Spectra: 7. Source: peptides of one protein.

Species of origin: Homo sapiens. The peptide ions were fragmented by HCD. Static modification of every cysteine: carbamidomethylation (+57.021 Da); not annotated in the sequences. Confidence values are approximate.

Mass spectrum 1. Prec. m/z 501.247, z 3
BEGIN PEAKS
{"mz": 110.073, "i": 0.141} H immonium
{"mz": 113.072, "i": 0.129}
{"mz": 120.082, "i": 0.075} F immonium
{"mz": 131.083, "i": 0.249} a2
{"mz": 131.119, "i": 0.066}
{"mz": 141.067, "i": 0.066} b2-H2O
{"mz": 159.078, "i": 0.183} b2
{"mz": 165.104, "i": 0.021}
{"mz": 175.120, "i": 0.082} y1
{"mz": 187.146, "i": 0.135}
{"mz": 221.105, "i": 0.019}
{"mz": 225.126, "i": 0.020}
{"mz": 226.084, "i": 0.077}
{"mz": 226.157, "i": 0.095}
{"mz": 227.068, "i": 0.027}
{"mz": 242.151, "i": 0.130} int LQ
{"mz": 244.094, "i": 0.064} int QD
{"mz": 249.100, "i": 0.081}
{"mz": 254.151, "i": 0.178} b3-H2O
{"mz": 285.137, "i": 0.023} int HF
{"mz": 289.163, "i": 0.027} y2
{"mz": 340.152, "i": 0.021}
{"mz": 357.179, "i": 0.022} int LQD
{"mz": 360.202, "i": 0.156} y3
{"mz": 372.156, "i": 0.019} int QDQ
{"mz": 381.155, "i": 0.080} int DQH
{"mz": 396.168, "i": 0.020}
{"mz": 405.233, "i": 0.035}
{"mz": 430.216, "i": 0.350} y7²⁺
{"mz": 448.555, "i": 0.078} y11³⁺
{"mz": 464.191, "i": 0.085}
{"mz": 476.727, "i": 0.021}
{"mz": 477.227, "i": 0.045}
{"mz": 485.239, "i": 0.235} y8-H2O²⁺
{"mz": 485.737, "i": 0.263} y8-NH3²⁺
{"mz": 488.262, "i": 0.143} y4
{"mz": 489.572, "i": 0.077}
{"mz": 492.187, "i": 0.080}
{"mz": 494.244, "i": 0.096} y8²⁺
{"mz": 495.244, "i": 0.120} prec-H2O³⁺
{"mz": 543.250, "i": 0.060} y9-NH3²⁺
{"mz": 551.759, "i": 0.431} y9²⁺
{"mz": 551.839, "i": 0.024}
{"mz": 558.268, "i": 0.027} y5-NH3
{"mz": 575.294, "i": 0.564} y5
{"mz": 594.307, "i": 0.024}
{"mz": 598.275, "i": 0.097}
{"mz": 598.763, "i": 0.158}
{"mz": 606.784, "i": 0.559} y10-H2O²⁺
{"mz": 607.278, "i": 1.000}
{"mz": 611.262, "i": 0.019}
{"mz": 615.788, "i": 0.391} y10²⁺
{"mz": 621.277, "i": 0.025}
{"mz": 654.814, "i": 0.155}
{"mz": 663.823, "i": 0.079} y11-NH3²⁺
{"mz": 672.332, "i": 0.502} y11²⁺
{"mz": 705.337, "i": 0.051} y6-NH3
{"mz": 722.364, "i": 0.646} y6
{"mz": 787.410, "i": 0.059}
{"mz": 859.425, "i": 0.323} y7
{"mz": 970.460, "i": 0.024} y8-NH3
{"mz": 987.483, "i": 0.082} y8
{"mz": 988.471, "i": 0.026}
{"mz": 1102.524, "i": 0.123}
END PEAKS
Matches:
1. GTLQDQHFSQANR (0.99)

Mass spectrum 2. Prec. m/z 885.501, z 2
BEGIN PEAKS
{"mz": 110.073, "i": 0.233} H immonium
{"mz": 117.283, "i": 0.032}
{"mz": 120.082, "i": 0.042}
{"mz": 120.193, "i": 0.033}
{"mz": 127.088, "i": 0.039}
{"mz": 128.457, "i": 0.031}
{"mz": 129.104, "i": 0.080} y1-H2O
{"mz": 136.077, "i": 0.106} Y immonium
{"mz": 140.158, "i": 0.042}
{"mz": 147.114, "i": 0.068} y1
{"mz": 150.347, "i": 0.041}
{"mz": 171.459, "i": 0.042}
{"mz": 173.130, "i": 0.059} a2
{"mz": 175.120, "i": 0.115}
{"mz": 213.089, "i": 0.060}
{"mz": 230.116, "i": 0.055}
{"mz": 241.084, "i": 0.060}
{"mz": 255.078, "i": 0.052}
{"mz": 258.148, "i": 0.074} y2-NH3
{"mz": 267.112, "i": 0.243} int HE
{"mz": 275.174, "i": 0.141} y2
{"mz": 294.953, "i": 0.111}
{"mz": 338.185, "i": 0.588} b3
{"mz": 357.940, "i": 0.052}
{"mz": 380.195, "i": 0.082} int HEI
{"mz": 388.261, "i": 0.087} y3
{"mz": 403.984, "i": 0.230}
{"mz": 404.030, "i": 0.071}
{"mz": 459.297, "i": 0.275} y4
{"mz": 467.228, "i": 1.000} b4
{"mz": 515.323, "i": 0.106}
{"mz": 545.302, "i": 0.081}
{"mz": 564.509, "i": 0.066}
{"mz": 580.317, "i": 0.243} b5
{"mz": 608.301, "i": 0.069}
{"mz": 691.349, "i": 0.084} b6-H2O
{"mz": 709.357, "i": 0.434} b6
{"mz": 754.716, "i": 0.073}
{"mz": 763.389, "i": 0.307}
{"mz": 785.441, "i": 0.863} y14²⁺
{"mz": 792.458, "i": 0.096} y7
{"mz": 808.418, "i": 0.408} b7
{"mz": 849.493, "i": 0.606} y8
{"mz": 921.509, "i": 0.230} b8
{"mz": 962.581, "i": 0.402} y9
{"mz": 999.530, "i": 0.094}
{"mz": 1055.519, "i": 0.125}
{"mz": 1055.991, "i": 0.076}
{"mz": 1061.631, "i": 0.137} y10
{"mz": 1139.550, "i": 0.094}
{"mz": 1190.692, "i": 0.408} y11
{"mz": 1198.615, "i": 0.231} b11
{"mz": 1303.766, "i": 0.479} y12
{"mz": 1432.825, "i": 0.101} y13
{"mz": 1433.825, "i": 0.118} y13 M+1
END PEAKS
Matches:
1. TVHEIEVIGGYLALQK (0.99)

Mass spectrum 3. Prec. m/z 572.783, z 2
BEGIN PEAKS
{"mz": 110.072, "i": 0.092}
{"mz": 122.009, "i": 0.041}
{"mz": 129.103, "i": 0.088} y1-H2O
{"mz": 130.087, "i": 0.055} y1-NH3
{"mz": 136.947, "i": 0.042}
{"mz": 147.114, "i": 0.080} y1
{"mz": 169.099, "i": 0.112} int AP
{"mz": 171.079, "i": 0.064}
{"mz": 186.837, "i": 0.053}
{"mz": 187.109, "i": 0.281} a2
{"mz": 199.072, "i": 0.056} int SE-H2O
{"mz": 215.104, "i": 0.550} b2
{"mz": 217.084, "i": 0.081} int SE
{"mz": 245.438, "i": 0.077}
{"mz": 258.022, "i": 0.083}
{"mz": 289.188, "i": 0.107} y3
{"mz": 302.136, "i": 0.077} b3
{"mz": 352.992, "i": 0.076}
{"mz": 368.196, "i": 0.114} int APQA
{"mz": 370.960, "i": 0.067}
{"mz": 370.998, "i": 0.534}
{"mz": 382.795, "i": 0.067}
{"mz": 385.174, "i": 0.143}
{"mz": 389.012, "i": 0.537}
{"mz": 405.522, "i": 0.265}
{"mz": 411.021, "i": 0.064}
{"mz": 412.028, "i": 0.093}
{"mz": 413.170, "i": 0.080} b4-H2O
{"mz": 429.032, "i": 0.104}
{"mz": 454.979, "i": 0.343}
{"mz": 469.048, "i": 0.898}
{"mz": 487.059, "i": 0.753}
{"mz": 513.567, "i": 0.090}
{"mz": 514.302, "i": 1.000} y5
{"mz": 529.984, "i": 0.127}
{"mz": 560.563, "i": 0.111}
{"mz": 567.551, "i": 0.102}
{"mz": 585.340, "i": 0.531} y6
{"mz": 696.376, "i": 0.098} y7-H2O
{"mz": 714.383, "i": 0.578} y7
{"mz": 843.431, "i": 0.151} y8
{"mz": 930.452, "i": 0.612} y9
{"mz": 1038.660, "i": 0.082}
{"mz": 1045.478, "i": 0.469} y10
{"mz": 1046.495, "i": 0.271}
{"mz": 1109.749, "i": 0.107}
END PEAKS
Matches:
1. VDSEEAPQAAK (0.99)

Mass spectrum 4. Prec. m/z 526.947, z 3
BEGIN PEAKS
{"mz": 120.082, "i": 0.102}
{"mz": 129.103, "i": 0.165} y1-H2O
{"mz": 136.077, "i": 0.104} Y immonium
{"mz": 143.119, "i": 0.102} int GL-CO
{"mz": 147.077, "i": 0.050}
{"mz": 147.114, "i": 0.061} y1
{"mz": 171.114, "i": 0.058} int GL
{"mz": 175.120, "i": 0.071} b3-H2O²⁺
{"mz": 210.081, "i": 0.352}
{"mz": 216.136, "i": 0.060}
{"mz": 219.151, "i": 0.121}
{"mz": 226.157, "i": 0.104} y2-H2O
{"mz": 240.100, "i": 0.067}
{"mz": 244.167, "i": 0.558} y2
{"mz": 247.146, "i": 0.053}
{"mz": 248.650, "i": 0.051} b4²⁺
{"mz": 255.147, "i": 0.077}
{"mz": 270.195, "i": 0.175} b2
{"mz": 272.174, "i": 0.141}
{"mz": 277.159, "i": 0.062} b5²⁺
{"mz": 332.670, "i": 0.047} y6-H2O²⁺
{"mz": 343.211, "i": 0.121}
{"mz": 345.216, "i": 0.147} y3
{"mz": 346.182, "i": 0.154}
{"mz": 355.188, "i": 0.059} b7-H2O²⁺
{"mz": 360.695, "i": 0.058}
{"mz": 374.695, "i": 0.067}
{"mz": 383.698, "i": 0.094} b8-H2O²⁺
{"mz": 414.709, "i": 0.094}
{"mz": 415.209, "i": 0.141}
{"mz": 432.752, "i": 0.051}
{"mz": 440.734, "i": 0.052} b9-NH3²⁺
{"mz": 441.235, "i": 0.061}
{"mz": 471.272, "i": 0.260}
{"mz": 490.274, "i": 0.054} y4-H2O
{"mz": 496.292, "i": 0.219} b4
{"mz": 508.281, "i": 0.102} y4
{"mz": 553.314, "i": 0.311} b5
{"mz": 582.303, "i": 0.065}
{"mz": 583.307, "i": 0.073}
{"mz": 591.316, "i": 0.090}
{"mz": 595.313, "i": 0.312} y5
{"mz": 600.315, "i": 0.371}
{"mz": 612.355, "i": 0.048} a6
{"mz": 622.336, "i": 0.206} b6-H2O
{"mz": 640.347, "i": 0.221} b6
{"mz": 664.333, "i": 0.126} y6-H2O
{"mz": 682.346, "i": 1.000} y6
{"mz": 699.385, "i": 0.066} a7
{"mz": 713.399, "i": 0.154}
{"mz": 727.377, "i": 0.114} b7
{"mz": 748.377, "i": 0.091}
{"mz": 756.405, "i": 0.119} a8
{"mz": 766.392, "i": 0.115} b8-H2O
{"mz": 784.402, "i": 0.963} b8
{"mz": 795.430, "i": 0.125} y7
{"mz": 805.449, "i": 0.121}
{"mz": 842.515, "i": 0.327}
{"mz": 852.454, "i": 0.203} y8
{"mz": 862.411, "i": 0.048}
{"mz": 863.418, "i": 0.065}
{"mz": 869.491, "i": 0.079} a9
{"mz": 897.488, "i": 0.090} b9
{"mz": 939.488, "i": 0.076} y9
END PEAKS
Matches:
1. RLPEGSSGLSSYTPK (0.99)

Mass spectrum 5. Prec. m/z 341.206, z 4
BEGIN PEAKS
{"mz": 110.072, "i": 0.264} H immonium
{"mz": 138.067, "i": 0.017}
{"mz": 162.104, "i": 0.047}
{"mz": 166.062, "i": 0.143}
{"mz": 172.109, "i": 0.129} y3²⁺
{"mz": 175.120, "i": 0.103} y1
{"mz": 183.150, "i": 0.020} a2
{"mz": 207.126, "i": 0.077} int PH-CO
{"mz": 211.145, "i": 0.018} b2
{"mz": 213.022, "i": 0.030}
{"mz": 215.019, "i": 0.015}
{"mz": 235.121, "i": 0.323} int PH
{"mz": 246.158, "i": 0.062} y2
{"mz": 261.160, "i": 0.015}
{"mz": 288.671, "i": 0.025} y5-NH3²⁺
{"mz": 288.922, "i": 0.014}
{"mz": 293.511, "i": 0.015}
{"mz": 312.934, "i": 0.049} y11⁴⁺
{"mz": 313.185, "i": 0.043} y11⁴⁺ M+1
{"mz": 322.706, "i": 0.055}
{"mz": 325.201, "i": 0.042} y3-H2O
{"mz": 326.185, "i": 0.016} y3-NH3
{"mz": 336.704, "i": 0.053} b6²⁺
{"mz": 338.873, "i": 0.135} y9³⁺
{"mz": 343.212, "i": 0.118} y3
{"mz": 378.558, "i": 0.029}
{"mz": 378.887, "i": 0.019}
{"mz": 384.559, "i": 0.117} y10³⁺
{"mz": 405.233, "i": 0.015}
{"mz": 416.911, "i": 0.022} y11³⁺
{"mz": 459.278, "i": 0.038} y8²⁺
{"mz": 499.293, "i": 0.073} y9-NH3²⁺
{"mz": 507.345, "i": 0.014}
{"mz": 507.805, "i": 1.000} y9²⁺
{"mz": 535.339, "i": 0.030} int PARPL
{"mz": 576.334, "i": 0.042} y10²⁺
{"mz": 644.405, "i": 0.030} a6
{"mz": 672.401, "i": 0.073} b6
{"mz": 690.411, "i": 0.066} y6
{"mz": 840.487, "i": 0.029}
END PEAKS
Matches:
1. LPHPARPLHPAR (0.99)

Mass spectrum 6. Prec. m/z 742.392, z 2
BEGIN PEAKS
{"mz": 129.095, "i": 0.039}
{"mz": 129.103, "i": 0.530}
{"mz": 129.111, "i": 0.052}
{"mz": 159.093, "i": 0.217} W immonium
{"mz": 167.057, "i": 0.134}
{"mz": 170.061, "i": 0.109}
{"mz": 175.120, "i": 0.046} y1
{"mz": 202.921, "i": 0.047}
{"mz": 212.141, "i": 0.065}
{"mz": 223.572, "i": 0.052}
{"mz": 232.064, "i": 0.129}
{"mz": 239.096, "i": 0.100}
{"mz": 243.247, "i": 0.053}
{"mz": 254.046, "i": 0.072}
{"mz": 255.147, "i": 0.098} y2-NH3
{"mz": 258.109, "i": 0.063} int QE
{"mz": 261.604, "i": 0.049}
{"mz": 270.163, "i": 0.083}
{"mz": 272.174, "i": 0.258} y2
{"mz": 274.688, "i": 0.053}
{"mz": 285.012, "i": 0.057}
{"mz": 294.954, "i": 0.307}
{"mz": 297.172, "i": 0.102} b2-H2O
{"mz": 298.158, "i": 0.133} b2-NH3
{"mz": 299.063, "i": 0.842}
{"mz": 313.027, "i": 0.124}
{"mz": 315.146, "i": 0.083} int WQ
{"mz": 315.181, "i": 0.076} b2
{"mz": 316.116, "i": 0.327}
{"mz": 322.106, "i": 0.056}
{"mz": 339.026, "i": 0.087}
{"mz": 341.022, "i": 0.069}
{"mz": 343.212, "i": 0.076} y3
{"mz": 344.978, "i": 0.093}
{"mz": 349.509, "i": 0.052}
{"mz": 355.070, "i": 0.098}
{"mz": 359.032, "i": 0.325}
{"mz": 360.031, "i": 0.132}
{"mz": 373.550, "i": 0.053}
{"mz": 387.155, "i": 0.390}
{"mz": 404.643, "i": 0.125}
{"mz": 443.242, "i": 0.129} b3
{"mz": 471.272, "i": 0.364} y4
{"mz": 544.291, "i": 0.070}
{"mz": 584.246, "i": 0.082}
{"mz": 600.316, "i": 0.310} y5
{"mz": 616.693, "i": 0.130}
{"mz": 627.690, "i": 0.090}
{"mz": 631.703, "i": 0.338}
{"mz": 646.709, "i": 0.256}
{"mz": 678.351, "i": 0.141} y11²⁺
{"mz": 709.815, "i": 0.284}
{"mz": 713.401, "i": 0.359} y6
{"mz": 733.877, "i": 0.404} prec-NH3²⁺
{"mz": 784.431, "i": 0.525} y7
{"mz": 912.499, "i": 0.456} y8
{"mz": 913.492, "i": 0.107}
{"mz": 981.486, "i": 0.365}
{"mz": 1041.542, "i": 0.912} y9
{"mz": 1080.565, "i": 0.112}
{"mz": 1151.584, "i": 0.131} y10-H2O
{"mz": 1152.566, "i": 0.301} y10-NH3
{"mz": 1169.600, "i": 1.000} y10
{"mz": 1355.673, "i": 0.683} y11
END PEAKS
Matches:
1. KWQEQALEQAPR (0.99)

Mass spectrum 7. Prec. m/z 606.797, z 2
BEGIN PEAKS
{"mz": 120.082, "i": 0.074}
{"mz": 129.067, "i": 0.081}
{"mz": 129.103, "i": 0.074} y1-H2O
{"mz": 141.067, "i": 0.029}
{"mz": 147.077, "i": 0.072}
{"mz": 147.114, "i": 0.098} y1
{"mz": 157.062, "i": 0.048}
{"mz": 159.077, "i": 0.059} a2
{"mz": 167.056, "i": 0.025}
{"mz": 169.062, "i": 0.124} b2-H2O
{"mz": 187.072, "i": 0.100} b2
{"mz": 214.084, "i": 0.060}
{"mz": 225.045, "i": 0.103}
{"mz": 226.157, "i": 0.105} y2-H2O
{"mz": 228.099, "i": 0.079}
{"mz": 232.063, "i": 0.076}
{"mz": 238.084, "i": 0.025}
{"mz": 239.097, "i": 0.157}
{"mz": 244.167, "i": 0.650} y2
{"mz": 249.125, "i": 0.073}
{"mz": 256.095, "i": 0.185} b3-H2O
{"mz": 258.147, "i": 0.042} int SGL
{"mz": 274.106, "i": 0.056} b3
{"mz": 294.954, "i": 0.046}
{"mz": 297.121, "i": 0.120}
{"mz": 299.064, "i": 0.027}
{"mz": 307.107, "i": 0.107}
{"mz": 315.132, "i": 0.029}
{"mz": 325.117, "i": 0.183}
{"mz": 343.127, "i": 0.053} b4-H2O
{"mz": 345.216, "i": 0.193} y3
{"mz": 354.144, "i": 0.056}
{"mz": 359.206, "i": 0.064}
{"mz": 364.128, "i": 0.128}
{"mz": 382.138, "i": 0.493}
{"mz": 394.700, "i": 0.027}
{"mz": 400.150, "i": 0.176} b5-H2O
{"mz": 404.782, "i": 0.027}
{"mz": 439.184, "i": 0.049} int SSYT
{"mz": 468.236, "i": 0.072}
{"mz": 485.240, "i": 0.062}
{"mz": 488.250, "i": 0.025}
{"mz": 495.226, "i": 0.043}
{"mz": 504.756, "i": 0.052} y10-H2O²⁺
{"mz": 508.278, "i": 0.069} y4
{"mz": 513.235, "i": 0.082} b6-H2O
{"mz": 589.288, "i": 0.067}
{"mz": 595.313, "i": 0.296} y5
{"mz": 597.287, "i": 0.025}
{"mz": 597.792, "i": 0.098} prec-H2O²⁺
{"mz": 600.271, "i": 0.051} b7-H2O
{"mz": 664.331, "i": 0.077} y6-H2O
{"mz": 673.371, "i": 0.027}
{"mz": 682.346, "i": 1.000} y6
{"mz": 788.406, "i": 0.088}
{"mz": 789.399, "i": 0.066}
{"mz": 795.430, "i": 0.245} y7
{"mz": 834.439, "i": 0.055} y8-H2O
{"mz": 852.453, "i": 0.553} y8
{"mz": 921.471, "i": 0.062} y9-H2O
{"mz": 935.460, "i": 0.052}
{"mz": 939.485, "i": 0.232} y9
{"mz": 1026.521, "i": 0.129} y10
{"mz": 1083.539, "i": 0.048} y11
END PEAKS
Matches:
1. EGSSGLSSYTPK (0.99)

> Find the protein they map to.
Taperin (TPRN, Q4KMQ1).

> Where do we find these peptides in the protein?
VDSEEAPQAAK (461-471), LPHPARPLHPAR (475-486), GTLQDQHFSQANR (510-522), TVHEIEVIGGYLALQK (548-563), RLPEGSSGLSSYTPK (649-663), EGSSGLSSYTPK (652-663), KWQEQALEQAPR (670-681).

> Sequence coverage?
11%, that is 79 of 711 residues.